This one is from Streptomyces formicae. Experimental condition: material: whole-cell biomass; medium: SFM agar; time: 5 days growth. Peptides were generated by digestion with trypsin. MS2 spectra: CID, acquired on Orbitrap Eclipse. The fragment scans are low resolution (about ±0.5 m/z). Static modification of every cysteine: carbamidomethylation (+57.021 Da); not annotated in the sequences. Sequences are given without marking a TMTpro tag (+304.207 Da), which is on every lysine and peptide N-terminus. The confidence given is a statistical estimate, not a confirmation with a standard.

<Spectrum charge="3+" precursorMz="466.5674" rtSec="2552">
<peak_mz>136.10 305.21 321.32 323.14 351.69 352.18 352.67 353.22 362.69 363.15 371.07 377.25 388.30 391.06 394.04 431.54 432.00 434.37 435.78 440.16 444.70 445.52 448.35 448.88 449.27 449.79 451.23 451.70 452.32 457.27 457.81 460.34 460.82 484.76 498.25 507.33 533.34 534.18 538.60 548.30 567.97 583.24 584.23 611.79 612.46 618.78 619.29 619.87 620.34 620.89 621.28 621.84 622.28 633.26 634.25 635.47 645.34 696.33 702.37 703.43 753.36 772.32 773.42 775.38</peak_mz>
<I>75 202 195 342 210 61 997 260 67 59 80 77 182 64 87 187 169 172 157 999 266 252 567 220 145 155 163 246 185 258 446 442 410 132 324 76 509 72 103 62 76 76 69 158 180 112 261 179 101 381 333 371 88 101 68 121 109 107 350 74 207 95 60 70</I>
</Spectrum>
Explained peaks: 136.10 Y immonium, 323.14 y5++, 351.69 y6++, 377.25 b5++, 448.35 a2, 451.23 b6++, 460.82 p-H2O+++, 498.25 y4, 533.34 b3, 534.18 b3 isotope, 612.46 b9++, 645.34 y5, 696.33 b4, 702.37 y6, 703.43 y6 isotope, 753.36 b5
Ranked matches:
#1 GNGYGFGHER 0.99
PTMs: only the fixed ones | Calculated monoisotopic mass: 1396.6809 Da | Precursor error: -0.3 ppm | Intensity explained: 28% | Bond coverage: 5 of 9 | Neutral mass: 1396.680 Da | Order not shown by the fragments: G1-G3, G7-E9